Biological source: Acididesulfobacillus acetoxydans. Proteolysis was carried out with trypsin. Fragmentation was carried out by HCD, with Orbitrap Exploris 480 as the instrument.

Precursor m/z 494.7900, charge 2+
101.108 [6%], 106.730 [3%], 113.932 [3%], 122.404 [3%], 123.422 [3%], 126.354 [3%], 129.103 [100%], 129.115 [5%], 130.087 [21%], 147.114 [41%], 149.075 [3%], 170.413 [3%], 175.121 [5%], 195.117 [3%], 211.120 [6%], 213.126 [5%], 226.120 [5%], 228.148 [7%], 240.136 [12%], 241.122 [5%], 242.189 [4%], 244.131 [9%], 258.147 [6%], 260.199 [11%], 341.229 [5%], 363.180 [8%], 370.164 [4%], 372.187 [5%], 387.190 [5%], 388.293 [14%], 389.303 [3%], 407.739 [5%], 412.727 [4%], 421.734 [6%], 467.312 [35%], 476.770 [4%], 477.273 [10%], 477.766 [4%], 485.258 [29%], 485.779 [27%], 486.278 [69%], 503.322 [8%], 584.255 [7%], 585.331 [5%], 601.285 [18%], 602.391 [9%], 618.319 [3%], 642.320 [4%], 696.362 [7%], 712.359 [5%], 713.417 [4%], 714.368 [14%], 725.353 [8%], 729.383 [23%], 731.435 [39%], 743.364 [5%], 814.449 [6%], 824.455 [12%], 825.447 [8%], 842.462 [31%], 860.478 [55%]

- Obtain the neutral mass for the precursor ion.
  Using (m/z − 1.00728) × 2, the mass is 987.565 Da.

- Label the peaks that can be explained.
  147.114: y1 +K; 260.199: y2 +I; 388.293: y3 +K; 503.322: y4 +D; 602.391: y5 +V; 731.435: y6 +E; 860.478: y7 +E; 258.147: b2 +KE; 387.190: b3 +E; 601.285: b5 +VD; 729.383: b6 +K; 842.462: b7 +I; 421.734: b7²⁺; 129.103: y1-H2O; 130.087: y1-NH3; 242.189: y2-H2O; 713.417: y6-H2O; 240.136: b2-H2O; 241.122: b2-NH3; 370.164: b3-NH3; 584.255: b5-NH3; 712.359: b6-NH3; 824.455: b7-H2O; 825.447: b7-NH3; 412.727: b7-H2O²⁺; 101.108: a1; 486.278: parent-NH3²⁺; 244.131: internal DK

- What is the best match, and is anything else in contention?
  KEEVDKIK, probability 99%

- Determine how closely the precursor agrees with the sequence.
  Error in ppm: +5.4 (calculated m/z 494.7873).

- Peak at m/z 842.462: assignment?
  You are looking at b7 at m/z 842.462, which corresponds to the first 7 residues (KEEVDKI), charge 1+.

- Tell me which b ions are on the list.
  b2, b3, b5, b6 and b7.

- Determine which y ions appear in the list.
  y1, y2, y3, y4, y5, y6 and y7.